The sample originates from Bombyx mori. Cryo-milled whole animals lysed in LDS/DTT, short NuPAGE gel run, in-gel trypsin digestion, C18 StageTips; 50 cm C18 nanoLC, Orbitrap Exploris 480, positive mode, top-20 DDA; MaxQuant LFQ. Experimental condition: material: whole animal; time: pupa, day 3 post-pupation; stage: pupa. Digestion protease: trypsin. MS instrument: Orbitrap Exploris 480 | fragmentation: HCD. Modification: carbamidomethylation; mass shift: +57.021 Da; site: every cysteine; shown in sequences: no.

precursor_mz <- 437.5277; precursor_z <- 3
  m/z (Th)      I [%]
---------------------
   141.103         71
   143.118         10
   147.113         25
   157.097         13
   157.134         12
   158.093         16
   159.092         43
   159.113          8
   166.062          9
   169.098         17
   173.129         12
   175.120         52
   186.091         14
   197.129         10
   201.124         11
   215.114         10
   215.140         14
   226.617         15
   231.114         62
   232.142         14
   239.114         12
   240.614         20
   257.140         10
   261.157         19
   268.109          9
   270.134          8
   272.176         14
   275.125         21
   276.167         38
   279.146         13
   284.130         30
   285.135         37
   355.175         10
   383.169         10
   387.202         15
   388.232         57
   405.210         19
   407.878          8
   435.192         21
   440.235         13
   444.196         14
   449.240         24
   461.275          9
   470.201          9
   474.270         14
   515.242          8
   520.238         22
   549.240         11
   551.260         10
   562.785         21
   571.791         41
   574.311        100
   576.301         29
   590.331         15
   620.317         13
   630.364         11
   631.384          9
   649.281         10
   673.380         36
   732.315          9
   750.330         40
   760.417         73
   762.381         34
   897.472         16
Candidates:
1. EFFHTEDETR [99%]
Modifications: none; Molecular formula: C57H79N15O21; Error: +2.9 ppm; Bond coverage: 7 of 9; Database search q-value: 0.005; Residues the ladder does not order: E1-F3
Fragment assignments: y1+ at 175.120, y2+ at 276.167, y3+ at 405.210, y4+ at 520.238, y5+ at 649.281, y6+ at 750.330, y7++ at 444.196, y1-NH3+ at 158.093, y3-H2O+ at 387.202, y6-H2O+ at 732.315, y7-H2O++ at 435.192